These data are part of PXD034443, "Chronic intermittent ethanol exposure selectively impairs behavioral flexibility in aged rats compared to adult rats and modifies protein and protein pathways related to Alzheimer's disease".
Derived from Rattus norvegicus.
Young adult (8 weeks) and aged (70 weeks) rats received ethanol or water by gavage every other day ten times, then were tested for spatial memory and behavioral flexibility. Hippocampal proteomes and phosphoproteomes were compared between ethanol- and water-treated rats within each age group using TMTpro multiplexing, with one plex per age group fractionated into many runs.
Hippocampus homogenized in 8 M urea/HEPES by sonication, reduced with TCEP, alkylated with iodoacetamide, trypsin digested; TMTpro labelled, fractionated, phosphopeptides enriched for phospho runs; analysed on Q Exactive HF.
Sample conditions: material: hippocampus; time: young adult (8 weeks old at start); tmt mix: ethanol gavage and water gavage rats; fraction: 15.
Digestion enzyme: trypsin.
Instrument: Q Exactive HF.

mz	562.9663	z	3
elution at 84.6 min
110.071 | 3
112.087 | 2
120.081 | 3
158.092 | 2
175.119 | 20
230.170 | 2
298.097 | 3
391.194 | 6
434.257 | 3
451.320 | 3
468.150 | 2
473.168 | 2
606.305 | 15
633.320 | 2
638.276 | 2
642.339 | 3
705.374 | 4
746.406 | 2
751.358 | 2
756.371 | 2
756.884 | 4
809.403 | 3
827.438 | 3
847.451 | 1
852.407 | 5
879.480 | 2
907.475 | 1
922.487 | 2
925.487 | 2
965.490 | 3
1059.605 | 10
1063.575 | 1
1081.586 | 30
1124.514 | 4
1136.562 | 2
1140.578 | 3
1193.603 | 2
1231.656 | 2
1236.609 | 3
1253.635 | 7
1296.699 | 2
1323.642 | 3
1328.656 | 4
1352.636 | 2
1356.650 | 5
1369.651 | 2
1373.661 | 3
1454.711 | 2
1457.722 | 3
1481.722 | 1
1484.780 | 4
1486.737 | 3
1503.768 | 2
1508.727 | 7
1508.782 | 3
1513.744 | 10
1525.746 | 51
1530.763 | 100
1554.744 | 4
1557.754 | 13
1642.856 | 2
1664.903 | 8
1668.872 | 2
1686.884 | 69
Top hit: no confident match